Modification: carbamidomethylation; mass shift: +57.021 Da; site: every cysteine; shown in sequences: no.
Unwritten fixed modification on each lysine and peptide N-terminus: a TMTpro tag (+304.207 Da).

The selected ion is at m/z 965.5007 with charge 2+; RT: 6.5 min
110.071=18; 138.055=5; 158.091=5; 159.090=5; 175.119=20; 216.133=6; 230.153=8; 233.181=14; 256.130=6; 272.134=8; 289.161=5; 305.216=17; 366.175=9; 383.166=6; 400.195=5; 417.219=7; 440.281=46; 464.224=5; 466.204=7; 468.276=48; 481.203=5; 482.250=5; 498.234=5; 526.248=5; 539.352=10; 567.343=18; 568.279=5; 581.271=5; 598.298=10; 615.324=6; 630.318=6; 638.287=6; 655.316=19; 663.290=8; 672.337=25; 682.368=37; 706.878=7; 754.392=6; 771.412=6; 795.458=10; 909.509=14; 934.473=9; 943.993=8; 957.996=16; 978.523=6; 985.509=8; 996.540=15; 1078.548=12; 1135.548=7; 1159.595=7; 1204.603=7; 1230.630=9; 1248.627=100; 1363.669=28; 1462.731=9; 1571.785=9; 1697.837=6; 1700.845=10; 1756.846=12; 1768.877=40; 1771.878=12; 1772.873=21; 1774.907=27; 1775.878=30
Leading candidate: YVDLGGSYVGPTQNR (0.99)
PTMs: only the fixed ones; Theoretical neutral mass: 1928.9917 Da; From protein: Amine oxidase [flavin-containing] B (MAOB, P27338)
Assignments:
110.071=18 [?]; 138.055=5 [?]; 158.091=5 [y1-NH3]; 159.090=5 [?]; 175.119=20 [y1]; 216.133=6 [?]; 230.153=8 [?]; 233.181=14 [?]; 256.130=6 [int(GPT)]; 272.134=8 [y2-NH3]; 289.161=5 [y2]; 305.216=17 [tag ion]; 366.175=9 [?]; 383.166=6 [?]; 400.195=5 [y3-NH3]; 417.219=7 [y3]; 440.281=46 [a1]; 464.224=5 [?]; 466.204=7 [?]; 468.276=48 [b1]; 481.203=5 [?]; 482.250=5 [?]; 498.234=5 [?]; 526.248=5 [?]; 539.352=10 [a2]; 567.343=18 [b2]; 568.279=5 [y11^2]; 581.271=5 [?]; 598.298=10 [y5-NH3]; 615.324=6 [y5]; 630.318=6 [?]; 638.287=6 [?]; 655.316=19 [y6-NH3]; 663.290=8 [?]; 672.337=25 [y6]; 682.368=37 [b3]; 706.878=7 [?]; 754.392=6 [y7-NH3]; 771.412=6 [y7]; 795.458=10 [b4]; 909.509=14 [b6]; 934.473=9 [y8]; 943.993=8 [?]; 957.996=16 [?]; 978.523=6 [b7-H2O]; 985.509=8 [?]; 996.540=15 [b7]; 1078.548=12 [y10]; 1135.548=7 [y11]; 1159.595=7 [b8]; 1204.603=7 [?]; 1230.630=9 [y12-H2O]; 1248.627=100 [y12]; 1363.669=28 [y13]; 1462.731=9 [y14]; 1571.785=9 [?]; 1697.837=6 [?]; 1700.845=10 [?]; 1756.846=12 [?]; 1768.877=40 [?]; 1771.878=12 [?]; 1772.873=21 [?]; 1774.907=27 [?]; 1775.878=30 [?]

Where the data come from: The sample material stems from Homo sapiens. Recorded for this sample: run type: fraction series; material: spinal cord tissue; extract: high-pH reversed-phase peptide fraction; fraction: 86. The peptides result from digestion with trypsin. Run on Orbitrap Astral, fragmented with HCD.